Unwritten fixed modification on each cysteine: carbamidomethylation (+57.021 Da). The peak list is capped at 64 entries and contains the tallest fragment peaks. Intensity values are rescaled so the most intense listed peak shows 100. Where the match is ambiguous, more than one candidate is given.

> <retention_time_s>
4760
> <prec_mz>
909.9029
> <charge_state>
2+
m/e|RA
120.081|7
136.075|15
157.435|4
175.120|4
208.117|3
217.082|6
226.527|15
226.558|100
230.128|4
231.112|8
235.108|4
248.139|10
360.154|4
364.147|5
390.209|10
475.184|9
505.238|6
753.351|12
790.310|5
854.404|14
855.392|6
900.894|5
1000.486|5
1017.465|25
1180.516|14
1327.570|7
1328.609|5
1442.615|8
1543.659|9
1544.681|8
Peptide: QFTDFYYTTFDTNR
How sure: 99%
Competing matches: nothing close
PTMs: none
Chemical formula: C84H111N19O27
Mass error: +0.9 ppm
Matched intensity: 50%
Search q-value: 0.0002
Precursor neutral mass: 1817.791 Da
Order taken from the database: Q1-F2, T9-F10, T12-N13
Fragment matches:
120.081 imm F
136.075 imm Y
175.120 y1
217.082 internal TD
248.139 a2
360.154 b3-NH3
364.147 internal FTD
390.209 y3
475.184 b4-NH3
505.238 y4
753.351 y6
854.404 y7
900.894 parent-H2O^2+
1017.465 y8
1180.516 y9
1327.570 y10
1442.615 y11
1543.659 y12

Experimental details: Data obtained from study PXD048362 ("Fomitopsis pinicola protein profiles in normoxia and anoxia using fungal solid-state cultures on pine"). The origin of the sample is Fomitopsis pinicola. The protease here was trypsin. Instrument: Orbitrap Exploris 480.